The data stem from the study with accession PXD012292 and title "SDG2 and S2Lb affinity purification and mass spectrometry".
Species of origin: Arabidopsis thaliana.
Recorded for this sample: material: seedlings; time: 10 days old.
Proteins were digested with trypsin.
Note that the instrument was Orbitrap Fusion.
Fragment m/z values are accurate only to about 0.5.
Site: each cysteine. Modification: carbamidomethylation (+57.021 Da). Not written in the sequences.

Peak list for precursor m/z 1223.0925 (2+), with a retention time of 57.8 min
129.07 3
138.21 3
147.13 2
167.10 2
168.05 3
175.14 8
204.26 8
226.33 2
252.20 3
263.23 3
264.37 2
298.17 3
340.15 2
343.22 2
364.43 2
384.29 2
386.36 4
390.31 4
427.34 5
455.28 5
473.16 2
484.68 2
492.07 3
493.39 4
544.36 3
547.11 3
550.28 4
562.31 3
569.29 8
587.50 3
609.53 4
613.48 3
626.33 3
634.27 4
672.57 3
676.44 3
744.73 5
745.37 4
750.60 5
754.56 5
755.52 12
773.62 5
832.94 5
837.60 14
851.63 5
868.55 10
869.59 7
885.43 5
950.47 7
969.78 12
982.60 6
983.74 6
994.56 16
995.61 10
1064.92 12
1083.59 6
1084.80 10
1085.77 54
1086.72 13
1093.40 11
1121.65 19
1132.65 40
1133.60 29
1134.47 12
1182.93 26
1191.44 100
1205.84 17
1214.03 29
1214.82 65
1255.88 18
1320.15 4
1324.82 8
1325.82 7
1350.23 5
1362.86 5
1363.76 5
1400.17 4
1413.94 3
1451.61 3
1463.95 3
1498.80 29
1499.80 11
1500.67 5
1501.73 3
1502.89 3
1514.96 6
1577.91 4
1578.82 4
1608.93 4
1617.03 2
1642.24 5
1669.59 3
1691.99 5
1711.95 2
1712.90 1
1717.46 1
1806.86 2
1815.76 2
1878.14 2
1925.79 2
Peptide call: FLGHNGEINTIQGNLNWM(ox)QSR (99%)
Modified residues: oxidation on M18; Elemental formula: C105H161N33O33S; Precursor error: +2.0 ppm; Matched intensity: 24%; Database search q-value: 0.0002; Neutral mass: 2444.170 Da; Residues whose order the peaks leave open: F1-L2, I11-Q12, G13-N14, N16-M18, Q19-S20
Fragment assignments:
  1214.03 parent-H2O 2+
  1121.65 y9
  837.60 y6
  1064.92 y18 2+
  755.52 b7
  1093.40 y19 2+
  868.55 b8
  1324.82 b12
  569.29 b5
  175.14 y1
  869.59 b8 isotope
  950.47 y7
  1325.82 b12 isotope
  982.60 b9
  1083.59 b10
  455.28 b4
  427.34 a4
  1362.86 y11
  851.63 b8-NH3
  1577.91 y13
  390.31 y3
  609.53 b6-NH3
  1578.82 y13 isotope
  1608.93 b15
  626.33 b6
  1463.95 y12